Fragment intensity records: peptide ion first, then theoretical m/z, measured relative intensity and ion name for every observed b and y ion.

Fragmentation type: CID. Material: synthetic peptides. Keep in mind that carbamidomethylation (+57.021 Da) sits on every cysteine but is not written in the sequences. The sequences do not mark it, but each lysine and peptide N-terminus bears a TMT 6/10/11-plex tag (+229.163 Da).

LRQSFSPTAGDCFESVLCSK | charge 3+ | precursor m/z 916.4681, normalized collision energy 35
376.28 = 9 y1
463.31 = 15 y2
474.78 = 5 b6^2
499.36 = 2 b2
573.83 = 6 b8^2
609.35 = 7 b9^2
623.34 = 45 y3
627.41 = 2 b3
637.86 = 4 b10^2
695.37 = 100 b11^2
714.45 = 3 b4
736.42 = 56 y4
737.35 = 24 y10^2
775.39 = 15 b12^2
801.38 = 2 y12^2
835.49 = 25 y5
848.92 = 22 b13^2
851.90 = 3 y13^2
861.51 = 11 b5
900.43 = 11 y14^2
922.52 = 16 y6
943.94 = 4 y15^2
948.55 = 24 b6
956.96 = 32 b15^2
1006.49 = 44 b16^2
1051.57 = 11 y7
1063.03 = 48 b17^2
1143.05 = 10 b18^2
1146.65 = 3 b8
1186.56 = 5 b19^2
1198.63 = 6 y8
1203.07 = 3 y19^2
1217.68 = 5 b9
1274.71 = 3 b10
1358.66 = 20 y9
1389.73 = 6 b11
1473.69 = 1 y10
1530.71 = 4 y11
1601.75 = 2 y12
1702.80 = 1 y13

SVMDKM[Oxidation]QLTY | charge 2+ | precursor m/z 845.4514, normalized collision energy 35
317.20 = 7 b1
416.27 = 9 b2
510.30 = 11 b5^2
524.27 = 1 y4
547.31 = 8 b3
583.82 = 8 b6^2
637.82 = 2 y8^2
647.85 = 35 b7^2
662.34 = 100 b4
671.31 = 1 y5
687.35 = 1 y9^2
704.39 = 46 b8^2
754.91 = 94 b9^2
1019.60 = 7 b5
1028.56 = 46 y6
1143.59 = 5 y7
1166.63 = 2 b6
1274.63 = 7 y8
1373.70 = 3 y9

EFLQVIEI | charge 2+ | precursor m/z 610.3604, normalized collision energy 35
261.14 = 20 y2
374.23 = 18 y3
473.30 = 10 y4
506.28 = 3 b2
619.37 = 5 b3
747.42 = 23 b4
846.49 = 60 b5
959.58 = 100 b6
1088.62 = 10 b7

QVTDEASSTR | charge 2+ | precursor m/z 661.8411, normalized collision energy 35
276.17 = 3 y2
358.23 = 32 b1
363.20 = 3 y3
433.70 = 7 y8^2
450.23 = 5 y4
457.30 = 28 b2
521.27 = 43 y5
558.34 = 13 b3
650.31 = 83 y6
673.37 = 100 b4
765.34 = 10 y7
802.41 = 40 b5
866.39 = 42 y8
873.45 = 20 b6
960.48 = 15 b7
965.45 = 27 y9
1047.52 = 8 b8
1148.56 = 8 b9

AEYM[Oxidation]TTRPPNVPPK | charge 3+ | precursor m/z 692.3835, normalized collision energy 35
237.17 = 1 y2^2
285.69 = 15 y3^2
301.21 = 27 b1
376.28 = 45 y1
430.25 = 51 b2
473.33 = 25 y2
489.30 = 64 y7^2
549.78 = 77 b7^2
567.35 = 43 y8^2
570.38 = 100 y3
593.31 = 21 b3
598.30 = 6 b8^2
617.88 = 26 y9^2
646.83 = 10 b9^2
668.40 = 21 y10^2
669.45 = 29 y4
703.85 = 18 b10^2
740.35 = 15 b4
741.92 = 9 y11^2
753.38 = 40 b11^2
783.49 = 6 y5
801.91 = 4 b12^2
823.45 = 51 y12^2
841.40 = 8 b5
850.44 = 9 b13^2
880.55 = 11 y6
887.97 = 36 y13^2
942.44 = 12 b6
977.60 = 75 y7
1098.55 = 10 b7
1133.70 = 2 y8
1505.76 = 2 b11

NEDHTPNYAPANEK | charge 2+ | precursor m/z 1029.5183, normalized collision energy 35
344.21 = 10 b1
376.28 = 9 y1
473.26 = 11 b2
505.32 = 6 y2
519.25 = 1 b7^2
588.28 = 100 b3
619.36 = 9 y3
684.82 = 2 b10^2
690.40 = 2 y4
725.34 = 31 b4
735.88 = 4 y11^2
777.36 = 2 b12^2
787.45 = 79 y5
793.39 = 1 y12^2
826.39 = 40 b5
857.92 = 4 y13^2
858.49 = 29 y6
1021.55 = 4 y7
1037.48 = 2 b7
1135.59 = 2 y8
1200.55 = 13 b8
1232.65 = 100 y9
1271.59 = 37 b9
1333.69 = 22 y10
1439.68 = 2 b11
1470.75 = 51 y11
1553.72 = 4 b12
1585.78 = 9 y12
1682.76 = 7 b13
1714.82 = 1 y13